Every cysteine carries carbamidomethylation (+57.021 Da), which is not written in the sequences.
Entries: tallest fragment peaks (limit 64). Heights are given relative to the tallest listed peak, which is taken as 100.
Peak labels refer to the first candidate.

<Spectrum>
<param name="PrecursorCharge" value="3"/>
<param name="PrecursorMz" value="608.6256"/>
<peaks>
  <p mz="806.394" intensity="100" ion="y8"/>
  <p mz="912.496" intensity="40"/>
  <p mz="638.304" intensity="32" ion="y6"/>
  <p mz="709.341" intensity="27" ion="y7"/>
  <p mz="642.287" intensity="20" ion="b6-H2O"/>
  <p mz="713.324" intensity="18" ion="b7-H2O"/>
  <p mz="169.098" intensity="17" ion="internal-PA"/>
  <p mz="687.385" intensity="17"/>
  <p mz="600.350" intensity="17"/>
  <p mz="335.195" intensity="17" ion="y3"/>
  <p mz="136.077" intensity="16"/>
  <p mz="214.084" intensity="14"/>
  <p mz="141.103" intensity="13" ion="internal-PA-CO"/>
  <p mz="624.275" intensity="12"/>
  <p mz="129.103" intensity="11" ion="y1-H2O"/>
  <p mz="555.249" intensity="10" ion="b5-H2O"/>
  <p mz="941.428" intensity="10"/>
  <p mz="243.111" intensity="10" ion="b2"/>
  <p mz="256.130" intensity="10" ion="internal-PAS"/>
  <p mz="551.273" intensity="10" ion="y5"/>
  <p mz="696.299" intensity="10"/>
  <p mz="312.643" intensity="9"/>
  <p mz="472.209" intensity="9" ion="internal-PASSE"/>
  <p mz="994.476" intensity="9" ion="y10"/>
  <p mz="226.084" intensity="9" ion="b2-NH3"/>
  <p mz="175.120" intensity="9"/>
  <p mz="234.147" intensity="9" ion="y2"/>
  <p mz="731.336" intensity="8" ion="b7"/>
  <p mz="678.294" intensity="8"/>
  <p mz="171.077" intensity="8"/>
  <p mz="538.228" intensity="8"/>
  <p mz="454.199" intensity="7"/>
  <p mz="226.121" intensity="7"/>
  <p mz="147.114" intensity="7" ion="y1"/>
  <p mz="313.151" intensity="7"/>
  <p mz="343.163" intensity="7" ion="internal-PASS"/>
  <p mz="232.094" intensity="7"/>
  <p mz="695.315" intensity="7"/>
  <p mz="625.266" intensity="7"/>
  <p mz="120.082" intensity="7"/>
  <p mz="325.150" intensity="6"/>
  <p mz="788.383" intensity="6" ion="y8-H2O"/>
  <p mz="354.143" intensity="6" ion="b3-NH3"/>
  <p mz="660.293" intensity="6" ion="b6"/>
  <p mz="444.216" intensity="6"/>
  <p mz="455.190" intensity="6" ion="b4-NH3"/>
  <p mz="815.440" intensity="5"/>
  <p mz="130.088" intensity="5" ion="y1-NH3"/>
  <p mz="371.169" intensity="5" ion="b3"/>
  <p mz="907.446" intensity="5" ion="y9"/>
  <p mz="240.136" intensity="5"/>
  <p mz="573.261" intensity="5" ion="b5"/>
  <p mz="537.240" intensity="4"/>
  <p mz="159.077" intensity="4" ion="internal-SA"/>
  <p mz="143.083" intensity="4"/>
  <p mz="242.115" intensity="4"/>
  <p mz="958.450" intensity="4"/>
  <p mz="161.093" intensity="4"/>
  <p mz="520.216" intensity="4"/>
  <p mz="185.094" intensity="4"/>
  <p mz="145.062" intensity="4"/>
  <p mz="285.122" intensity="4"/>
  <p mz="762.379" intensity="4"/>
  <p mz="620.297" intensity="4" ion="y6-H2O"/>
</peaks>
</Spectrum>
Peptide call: QNQTTSAVSTPASSETSK
Certainty: firm, 99%
Runners-up: none found
Modified residues: none
Formula: C72H122N22O33
Calculated mass: 1822.8545 Da
Explained intensity: 58%
Backbone bonds with an ion: 14 of 17
Protein: E3 SUMO-protein ligase RanBP2 (RANBP2, P49792)
Order taken from the database: Q1-N2, S14-E15

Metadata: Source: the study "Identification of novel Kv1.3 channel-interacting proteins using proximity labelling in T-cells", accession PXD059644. Taxon: Homo sapiens. The sample: strain: Jurkat clone E6-1; material: cells; medium: RPMI-1640 with 10% FBS. Digestion was done with trypsin. Measured on Q Exactive. The software merged each recognised isotope cluster into one peak at charge 1.